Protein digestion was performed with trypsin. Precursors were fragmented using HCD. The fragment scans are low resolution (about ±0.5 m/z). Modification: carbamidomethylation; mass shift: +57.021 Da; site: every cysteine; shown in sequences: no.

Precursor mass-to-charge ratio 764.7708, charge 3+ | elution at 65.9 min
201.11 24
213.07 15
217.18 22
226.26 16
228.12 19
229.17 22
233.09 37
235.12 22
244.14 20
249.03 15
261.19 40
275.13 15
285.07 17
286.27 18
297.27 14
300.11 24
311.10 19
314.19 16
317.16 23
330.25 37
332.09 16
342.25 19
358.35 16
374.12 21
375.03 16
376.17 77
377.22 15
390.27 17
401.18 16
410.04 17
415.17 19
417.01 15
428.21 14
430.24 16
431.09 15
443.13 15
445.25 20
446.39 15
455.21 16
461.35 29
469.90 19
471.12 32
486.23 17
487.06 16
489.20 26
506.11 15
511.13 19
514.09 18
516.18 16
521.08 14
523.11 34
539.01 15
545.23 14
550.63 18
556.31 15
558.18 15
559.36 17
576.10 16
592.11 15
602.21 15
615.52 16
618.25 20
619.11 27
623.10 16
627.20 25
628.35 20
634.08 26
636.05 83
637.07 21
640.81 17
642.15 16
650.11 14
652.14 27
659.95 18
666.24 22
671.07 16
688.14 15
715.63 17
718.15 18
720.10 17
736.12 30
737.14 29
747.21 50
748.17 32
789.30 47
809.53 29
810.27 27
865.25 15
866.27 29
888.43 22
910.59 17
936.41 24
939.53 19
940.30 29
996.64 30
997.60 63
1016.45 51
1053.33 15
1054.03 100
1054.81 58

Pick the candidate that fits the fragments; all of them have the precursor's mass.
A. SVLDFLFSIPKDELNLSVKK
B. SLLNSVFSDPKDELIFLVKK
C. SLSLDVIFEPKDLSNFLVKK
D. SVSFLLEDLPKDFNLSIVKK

The answer is A, SVLDFLFSIPKDELNLSVKK.

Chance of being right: 95%
Fragment assignments:
275.13  y2+
300.11  b3+
415.17  b4+
461.35  y4+
636.05  y11++
736.12  y13++ or y19+++
809.53  y14++
866.27  y15++
939.53  y16++
1054.03  y18++